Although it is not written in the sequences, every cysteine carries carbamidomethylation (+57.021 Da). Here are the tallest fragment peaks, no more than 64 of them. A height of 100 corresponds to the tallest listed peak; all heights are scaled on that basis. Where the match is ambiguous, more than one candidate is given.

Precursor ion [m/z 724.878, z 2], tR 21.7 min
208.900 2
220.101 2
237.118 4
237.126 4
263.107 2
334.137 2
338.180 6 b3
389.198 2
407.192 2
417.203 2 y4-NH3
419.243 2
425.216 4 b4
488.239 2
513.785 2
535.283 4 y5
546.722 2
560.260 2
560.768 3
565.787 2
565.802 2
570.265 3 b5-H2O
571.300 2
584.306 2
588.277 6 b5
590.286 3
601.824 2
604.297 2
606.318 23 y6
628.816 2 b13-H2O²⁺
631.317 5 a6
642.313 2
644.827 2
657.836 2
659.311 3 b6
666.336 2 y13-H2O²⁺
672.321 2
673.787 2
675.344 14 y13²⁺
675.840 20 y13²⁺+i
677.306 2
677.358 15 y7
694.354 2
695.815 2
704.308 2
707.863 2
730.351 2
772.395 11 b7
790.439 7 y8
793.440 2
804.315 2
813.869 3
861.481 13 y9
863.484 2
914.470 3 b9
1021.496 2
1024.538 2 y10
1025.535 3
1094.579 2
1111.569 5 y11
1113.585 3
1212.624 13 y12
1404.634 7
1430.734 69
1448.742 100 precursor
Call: VHTSYALAATTTGR (0.99)
Modified residues: none
Theoretical neutral mass: 1447.7419 Da
Cleavages seen: 9 of 13
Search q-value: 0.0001
From protein: DNA polymerase I (polA, A0A0H3CCK5)
Residues: 686-699
Species: Caulobacter vibrioides
Neutral mass: 1447.741 Da

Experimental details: Sample source (organism): Caulobacter vibrioides NA1000. Conditions of this sample: strain: NA1000; medium: PYE. Protease: trypsin. Data were collected on timsTOF Pro.